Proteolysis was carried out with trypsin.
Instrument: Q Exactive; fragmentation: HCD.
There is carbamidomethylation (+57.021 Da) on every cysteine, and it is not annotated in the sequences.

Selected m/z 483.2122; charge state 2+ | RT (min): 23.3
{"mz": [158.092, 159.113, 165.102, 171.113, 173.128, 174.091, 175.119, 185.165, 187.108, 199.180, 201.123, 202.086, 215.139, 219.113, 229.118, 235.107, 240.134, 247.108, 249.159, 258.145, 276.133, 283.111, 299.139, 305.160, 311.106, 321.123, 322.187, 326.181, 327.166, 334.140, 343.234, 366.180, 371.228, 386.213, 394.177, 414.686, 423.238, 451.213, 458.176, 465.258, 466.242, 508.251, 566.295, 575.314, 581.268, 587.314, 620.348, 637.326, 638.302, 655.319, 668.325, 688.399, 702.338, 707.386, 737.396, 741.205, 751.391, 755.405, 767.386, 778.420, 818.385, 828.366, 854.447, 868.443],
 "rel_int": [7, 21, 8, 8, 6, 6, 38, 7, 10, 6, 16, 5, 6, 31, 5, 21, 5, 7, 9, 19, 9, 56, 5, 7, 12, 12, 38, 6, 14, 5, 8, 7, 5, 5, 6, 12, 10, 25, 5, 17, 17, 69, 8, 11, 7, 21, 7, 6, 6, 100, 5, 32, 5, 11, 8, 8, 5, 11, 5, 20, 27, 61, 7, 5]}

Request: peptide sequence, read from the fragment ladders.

The neutral mass is 964.410 Da for the 2+ precursor at m/z 483.2122.

y-ion series, C-terminus onward, starting at 19.018 (water plus a proton):
y1 175.119: +156.101 = R
y2 322.187: +147.068 = F
y? 508.251: +186.064 = maybe W, or A + D, or E + G; order not shown
y? 655.319: +147.068 = F
y? 818.385: +163.066 = Y
Step from the final y ion to the whole peptide (MH+): 147.03 = M(+15.99)

The b series is read from the N-terminus and starts from a proton (1.007):
b2 311.106: +310.099 = maybe M(+15.99) + Y; order not shown
b3 458.176: +147.070 = F

What the steps support is M[Oxidation]YF<gap 186.064>FR; they leave the rest open.

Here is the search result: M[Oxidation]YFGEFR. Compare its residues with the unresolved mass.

186.064 = GE (calculated 186.064)
Calculated mass 964.411 Da; observed 964.410 Da.

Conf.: 0.99
Peak identities:
655.319,y5
508.251,y4
283.111,a2
322.187,y2
175.119,y1
818.385,y6
451.213,precursor-CH4SO^2+
311.106,b2
247.108,b2-CH4SO
158.092,y1-NH3
305.160,y2-NH3
394.177,b3-CH4SO
334.140,internal FGE
458.176,b3